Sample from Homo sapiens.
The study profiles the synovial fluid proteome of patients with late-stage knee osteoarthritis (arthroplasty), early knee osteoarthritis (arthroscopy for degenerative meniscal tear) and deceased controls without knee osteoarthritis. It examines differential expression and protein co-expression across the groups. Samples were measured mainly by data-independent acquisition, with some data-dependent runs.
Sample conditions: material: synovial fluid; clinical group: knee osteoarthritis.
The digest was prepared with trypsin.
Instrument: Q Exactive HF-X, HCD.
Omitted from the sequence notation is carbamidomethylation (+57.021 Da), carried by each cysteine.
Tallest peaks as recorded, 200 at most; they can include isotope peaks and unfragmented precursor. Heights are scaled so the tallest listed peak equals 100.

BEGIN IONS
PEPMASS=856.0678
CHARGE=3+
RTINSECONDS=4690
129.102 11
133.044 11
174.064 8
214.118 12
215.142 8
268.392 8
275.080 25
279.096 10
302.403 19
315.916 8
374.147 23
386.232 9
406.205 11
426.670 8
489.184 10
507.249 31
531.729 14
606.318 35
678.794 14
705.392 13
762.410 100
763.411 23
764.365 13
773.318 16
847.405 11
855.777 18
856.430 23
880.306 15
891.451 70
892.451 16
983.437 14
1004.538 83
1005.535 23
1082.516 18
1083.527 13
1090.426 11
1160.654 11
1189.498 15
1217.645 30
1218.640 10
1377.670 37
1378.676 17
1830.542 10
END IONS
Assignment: no peptide assigned
Measured neutral mass: 2565.182 Da